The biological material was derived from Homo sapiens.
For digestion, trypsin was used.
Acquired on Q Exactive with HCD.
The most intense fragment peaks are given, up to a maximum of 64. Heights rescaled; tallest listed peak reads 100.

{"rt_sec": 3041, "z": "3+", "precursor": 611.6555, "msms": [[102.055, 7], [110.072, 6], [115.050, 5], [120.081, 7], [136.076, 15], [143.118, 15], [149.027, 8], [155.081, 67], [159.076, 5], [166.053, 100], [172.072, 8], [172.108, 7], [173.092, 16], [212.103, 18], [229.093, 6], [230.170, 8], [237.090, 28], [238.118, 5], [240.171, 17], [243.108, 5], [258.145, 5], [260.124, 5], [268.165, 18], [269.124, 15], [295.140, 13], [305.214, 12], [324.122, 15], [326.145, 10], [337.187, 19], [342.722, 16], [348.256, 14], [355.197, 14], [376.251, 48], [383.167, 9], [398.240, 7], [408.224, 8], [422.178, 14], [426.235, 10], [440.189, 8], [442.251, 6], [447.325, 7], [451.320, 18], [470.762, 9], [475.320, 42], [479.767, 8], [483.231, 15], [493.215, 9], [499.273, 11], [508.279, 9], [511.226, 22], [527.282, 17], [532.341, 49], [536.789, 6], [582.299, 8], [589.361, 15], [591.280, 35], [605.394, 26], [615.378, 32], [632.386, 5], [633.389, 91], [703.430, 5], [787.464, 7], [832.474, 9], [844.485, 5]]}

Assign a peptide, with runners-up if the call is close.
(tmtpro)-AVGTPGGGGGGAVPGISAM(ox), 99%

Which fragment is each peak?
- 102.06: y1-CH4SO
- 115.05: int. GG
- 155.08: int. PG
- 159.08: int. GT
- 166.05: y1
- 172.07: int. GGG
- 173.09: y2-CH4SO
- 212.10: int. PGG
- 229.09: int. GGGG
- 237.09: y2
- 243.11: int. GGGA
- 258.15: int. VGT
- 260.12: y3-CH4SO
- 268.17: int. AVP
- 269.12: int. PGGG
- 305.21: whole tag
- 324.12: y3
- 326.15: int. PGGGG
- 348.26: a1
- 355.20: int. VGTP
- 376.25: b1
- 383.17: int. PGGGGG
- 426.24: int. PGISA
- 447.33: a2
- 475.32: b2
- 527.28: y6-CH4SO
- 532.34: b3
- 591.28: y6
- 605.39: a4
- 615.38: b4-H2O
- 633.39: b4
- 787.46: b6
- 844.49: b7

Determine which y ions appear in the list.
y1, y2, y3 and y6.

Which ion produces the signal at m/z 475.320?
m/z 475.320 is assigned as b2, that is, the first 2 residues (AV), charge 1+.

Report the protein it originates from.
Protein PRRC2A (PRRC2A, P48634), residues 1350 to 1368.

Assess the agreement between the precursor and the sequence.
The expected m/z is 611.6547, making the error +1.3 ppm.